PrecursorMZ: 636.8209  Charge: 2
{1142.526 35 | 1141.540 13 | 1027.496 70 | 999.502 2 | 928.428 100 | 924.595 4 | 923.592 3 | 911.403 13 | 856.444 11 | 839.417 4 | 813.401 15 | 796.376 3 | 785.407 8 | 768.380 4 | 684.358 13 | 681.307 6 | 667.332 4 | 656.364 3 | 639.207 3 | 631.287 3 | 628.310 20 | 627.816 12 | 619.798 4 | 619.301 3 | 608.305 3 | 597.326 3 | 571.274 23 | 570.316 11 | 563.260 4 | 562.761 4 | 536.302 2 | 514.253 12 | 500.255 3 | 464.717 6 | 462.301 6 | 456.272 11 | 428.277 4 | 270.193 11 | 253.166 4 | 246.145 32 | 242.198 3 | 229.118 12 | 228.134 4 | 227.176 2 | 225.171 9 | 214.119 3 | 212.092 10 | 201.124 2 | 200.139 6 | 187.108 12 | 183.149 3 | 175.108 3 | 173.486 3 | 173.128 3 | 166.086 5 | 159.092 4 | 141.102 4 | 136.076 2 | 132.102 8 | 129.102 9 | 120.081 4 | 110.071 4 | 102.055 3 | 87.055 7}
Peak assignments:
| m/z | ion |
|---|---|
| 132.102 | y1 +L |
| 246.145 | y2 +N |
| 270.193 | b2 +RI |
| 456.272 | b3 +W |
| 570.316 | b4 +N |
| 684.358 | b5 +N |
| 813.401 | b6 +E |
| 928.428 | b7 +D |
| 464.717 | b7(2+) |
| 1027.496 | b8 +V |
| 514.253 | b8(2+) |
| 1141.540 | b9 +N |
| 571.274 | b9(2+) |
| 228.134 | y2-H2O |
| 229.118 | y2-NH3 |
| 253.166 | b2-NH3 |
| 667.332 | b5-NH3 |
| 796.376 | b6-NH3 |
| 911.403 | b7-NH3 |
| 562.761 | b9-NH3(2+) |
| 242.198 | a2 |
| 428.277 | a3 |
| 656.364 | a5 |
| 785.407 | a6 |
| 999.502 | a8 |
| 627.816 | prec-H2O(2+) |
| 628.310 | prec-NH3(2+) |
| 214.119 | VN internal |
| 87.055 | imm(N) |
| 102.055 | imm(E) |
| 159.092 | imm(W) |
| 563.260 | b9-NH3(2+) M+1 |
Assignment: RIWNNEDVNL (firm, 99%)
PTMs: none; Error: +1.1 ppm; Explained intensity: 71%; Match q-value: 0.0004; From protein: Nucleolar protein 11 (NOL11, Q9H8H0); Protein positions: 88-97

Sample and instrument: Sample: Homo sapiens. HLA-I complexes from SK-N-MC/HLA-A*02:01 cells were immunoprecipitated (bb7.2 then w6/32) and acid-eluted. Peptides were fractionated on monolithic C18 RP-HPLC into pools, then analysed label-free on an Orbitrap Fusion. Conditions of this sample: run type: fraction series; strain: SK-N-MC expressing HLA-A*02:01; material: cells; health: Ewing sarcoma; treatment: interferon gamma; dose: 100 IU/mL; time: 24 h; extract: HLA class I peptides (bb7.2 immunoprecipitation); fraction: 10. No digest: the peptides were measured without adding a protease. Fragment spectra were generated by HCD and measured on Orbitrap Fusion.